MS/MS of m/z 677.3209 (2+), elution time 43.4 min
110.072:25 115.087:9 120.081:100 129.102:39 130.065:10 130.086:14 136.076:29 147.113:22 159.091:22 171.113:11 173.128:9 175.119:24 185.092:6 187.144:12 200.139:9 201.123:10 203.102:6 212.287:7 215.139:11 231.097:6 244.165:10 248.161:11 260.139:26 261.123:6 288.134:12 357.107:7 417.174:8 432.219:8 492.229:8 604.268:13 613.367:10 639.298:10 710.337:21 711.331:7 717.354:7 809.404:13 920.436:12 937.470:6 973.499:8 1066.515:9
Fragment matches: {"147.113": "y1+ +K", "248.161": "y2+ +T", "492.229": "y4+ +DE", "639.298": "y5+ +F", "710.337": "y6+ +A", "809.404": "y7+ +V", "937.470": "y8+ +Q", "1066.515": "y9+ +E", "288.134": "b2+ +[+26.0157]-NF", "417.174": "b3+ +E", "129.102": "y1-H2O+", "130.086": "y1-NH3+", "920.436": "y8-NH3+", "260.139": "a2+", "171.113": "int. VA", "203.102": "int. ET-CO", "231.097": "int. ET", "120.081": "immonium F"}
Candidate: [+26.0157]-NFEQVAFDETK
Certainty: fairly high
Monoisotopic mass: 1352.6248 Da
Share of listed intensity explained: 56%
Backbone bonds with an ion: 8 of 10
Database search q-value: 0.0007
Residues whose order the peaks leave open: N1-F2, D8-E9

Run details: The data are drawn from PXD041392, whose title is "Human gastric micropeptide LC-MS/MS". Sample source (organism): Homo sapiens. For digestion, trypsin was used. Spectra from Orbitrap Fusion Lumos, fragmentation method HCD.